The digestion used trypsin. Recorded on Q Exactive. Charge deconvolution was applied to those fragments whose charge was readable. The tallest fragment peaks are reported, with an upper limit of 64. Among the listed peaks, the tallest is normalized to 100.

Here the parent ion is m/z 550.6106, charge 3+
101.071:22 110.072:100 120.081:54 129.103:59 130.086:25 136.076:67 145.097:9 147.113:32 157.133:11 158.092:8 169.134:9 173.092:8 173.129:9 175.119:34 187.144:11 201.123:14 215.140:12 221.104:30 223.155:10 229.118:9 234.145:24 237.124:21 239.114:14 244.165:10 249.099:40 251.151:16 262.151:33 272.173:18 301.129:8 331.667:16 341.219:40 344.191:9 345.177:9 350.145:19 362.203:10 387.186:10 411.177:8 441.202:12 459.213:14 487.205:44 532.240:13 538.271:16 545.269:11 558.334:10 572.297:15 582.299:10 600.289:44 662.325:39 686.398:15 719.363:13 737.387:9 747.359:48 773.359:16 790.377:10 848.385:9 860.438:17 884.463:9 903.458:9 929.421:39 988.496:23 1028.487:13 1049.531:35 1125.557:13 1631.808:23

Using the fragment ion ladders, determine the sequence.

The neutral mass calculated from the precursor m/z 550.6106 and charge 3+ is 1648.810 Da.

The y series is read from the C-terminus and starts from water plus a proton (19.018):
y1 147.113: +128.095 = K
y2 234.145: +87.032 = S
y3 362.203: +128.058 = Q
y5 662.325: +300.122 = a gap, perhaps H + Y, or N + W
y6 790.377: +128.052 = Q
y7 903.458: +113.081 = L/I
Remaining mass between the last y ion and MH+: 746.36 = unidentified residues

Series: b; read from: N-terminus; start: a proton (1.007):
b2 249.099: +248.092 = a gap, perhaps M(+15.99) + T
b3 350.145: +101.046 = T
b4 487.205: +137.060 = H
b5 600.289: +113.084 = L/I
b6 747.359: +147.070 = F
b7 860.438: +113.079 = L/I
b8 988.496: +128.058 = Q
b9 1125.557: +137.061 = H

Across the two ladders, b 1125.557 to the complement of y 362.203: 163.06 = Y

These steps get as far as [248.092]THLFLQHYQSK, leaving the gaps open. Read L as L or I.

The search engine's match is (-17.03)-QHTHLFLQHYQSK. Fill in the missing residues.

(-17.03)-QH accounts for the 248.092 gap (calc. 248.091).
Calculated mass 1648.811 Da; observed 1648.810 Da.

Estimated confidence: 0.99
Annotation:
y1 147.113
y2 234.145
y3 362.203
y5 662.325
y5^2 331.667
y6 790.377
y7 903.458
b2 249.099
b3 350.145
b4 487.205
b5 600.289
b6 747.359
b7 860.438
b8 988.496
b9 1125.557
y1-H2O 129.103
y1-NH3 130.086
y3-H2O 344.191
y3-NH3 345.177
y3-NH3^2 173.092
y6-NH3 773.359
y6-NH3^2 387.186
a2 221.104
a4 459.213
a5 572.297
a6 719.363
internal-HL-CO 223.155
internal-HT 239.114
internal-HL 251.151
internal-HY 301.129
Q immonium 101.071
H immonium 110.072
F immonium 120.081
Y immonium 136.076